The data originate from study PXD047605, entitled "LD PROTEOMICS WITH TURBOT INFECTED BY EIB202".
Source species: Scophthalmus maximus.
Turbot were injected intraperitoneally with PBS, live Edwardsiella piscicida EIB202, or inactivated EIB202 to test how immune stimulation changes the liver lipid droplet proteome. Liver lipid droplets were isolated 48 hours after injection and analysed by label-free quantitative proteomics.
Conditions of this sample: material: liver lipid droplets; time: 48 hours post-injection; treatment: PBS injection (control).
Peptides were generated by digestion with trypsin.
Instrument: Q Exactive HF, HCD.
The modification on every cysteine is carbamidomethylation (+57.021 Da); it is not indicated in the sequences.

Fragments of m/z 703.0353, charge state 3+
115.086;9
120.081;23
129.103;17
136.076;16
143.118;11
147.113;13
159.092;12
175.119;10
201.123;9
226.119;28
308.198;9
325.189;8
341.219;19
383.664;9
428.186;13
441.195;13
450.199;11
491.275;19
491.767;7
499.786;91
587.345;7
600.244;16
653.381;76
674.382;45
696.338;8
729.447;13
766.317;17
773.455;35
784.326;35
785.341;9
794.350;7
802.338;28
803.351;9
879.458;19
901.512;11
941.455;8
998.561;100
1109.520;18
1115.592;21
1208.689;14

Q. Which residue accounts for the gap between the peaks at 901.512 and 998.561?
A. Delta = 97.049; match: proline (P) (residue mass 97.053).

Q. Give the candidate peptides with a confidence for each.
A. SHM(ox)DITTPPLPQVSAEVLR (confidence 99%)

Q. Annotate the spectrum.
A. y1+ at 175.12, internal PQ at 226.12, internal PPL at 308.20, internal PQV at 325.19, b8-H2O++ at 441.20, b8++ at 450.20, y9-NH3++ at 491.28, y9++ at 499.79, y5+ at 587.35, b5+ at 600.24, y12++ at 653.38, y6+ at 674.38, y7+ at 773.46, b7-H2O+ at 784.33, b7+ at 802.34, y8+ at 901.51, y9+ at 998.56, b10+ at 1109.52, y11+ at 1208.69

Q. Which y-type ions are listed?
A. y1, y5, y6, y7, y8, y9, y11 and y12.